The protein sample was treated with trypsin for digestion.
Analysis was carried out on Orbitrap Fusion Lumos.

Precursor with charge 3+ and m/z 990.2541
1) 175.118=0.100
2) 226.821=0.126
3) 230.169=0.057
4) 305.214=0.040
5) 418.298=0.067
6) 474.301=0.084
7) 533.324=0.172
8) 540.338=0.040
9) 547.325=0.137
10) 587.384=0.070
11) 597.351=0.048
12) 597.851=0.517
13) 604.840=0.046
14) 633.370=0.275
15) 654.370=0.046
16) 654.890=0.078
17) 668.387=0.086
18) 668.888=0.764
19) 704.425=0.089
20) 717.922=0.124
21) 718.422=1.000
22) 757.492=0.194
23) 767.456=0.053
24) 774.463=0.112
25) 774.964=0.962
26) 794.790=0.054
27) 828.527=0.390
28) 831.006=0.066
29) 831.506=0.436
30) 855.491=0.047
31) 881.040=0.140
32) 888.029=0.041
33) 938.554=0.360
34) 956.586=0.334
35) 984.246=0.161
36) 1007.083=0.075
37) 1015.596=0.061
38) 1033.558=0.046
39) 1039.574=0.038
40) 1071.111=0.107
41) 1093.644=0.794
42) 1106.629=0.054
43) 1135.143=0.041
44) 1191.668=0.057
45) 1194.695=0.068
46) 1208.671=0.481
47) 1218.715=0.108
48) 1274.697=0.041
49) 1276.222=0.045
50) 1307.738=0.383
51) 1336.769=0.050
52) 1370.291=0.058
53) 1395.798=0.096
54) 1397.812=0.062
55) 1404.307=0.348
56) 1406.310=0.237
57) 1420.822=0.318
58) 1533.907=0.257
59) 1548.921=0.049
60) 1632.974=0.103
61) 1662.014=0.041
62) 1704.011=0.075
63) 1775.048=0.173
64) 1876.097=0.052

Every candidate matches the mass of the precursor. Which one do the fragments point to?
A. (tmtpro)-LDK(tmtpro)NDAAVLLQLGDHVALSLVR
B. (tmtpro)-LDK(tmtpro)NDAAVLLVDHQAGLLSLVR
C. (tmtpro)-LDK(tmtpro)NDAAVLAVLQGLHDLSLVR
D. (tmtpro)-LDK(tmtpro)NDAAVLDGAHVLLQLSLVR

(tmtpro)-LDK(tmtpro)NDAAVLLVDHQAGLLSLVR, listed as B.

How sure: confident
Assignments:
175.118 → y(1)
474.301 → y(4)
587.384 → y(5)
757.492 → y(7)
828.527 → y(8)
956.586 → y(9)
1093.644 → y(10)
547.325 → y(10)++
1208.671 → y(11)
604.840 → y(11)++
1307.738 → y(12)
654.370 → y(12)++
1420.822 → y(13)
1533.907 → y(14)
767.456 → y(14)++
1632.974 → y(15)
1704.011 → y(16)
1775.048 → y(17)
888.029 → y(17)++
1218.715 → y(20)++
1276.222 → y(21)++
418.298 → b(1)
533.324 → b(2)
540.338 → b(4)++
1194.695 → b(5)
597.851 → b(5)++
633.370 → b(6)++
1336.769 → b(7)
668.888 → b(7)++
718.422 → b(8)++
1548.921 → b(9)
774.964 → b(9)++
1662.014 → b(10)
831.506 → b(10)++
881.040 → b(11)++
1876.097 → b(12)
938.554 → b(12)++
1007.083 → b(13)++
1071.111 → b(14)++
1106.629 → b(15)++
1135.143 → b(16)++
1397.812 → b(21)++
984.246 → prec-H2O+++
305.214 → whole tag